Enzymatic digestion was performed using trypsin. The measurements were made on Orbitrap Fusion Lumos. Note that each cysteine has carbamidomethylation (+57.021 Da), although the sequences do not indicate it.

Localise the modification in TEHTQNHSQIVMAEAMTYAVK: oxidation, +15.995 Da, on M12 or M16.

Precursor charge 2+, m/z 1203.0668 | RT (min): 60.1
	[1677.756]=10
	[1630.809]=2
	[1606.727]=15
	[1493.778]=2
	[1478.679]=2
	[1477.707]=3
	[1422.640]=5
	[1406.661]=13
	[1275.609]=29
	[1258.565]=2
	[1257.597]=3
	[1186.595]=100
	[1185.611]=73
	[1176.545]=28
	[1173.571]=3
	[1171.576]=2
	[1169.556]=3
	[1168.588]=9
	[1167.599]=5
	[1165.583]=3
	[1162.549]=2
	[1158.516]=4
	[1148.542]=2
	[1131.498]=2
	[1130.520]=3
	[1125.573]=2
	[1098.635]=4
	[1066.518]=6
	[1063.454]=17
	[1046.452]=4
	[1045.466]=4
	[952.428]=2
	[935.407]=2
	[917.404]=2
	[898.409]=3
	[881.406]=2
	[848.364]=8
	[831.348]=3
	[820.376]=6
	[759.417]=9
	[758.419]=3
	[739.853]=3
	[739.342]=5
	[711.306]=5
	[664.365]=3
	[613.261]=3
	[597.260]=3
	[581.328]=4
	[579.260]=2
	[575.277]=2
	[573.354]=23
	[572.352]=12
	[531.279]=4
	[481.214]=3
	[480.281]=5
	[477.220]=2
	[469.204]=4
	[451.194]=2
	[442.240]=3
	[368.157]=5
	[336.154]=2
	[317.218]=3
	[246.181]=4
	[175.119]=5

TEHTQNHSQIVMAEAM[+15.9949]TYAVK, with M16 as the site. Modification at M16 explains b12 at 1406.661, b14 at 1606.727 and b15 at 1677.756; modification at M12 does not.

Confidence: high, 99%
Marked peaks: y2 (246.181), y3 (317.218), internal TYA (336.154), b3 (368.157), b4-H2O (451.194), b4 (469.204), y4 (480.281), internal HTQN (481.214), y5 (581.328), b5 (597.260), y6-CH4SO (664.365), b6 (711.306), b13++ (739.342), b7 (848.364), b9 (1063.454), y10-CH4SO (1066.518), y10 (1130.520), a10 (1148.542), b10 (1176.545), b11-H2O (1257.597), b11 (1275.609), b12 (1406.661), b14 (1606.727), b15 (1677.756)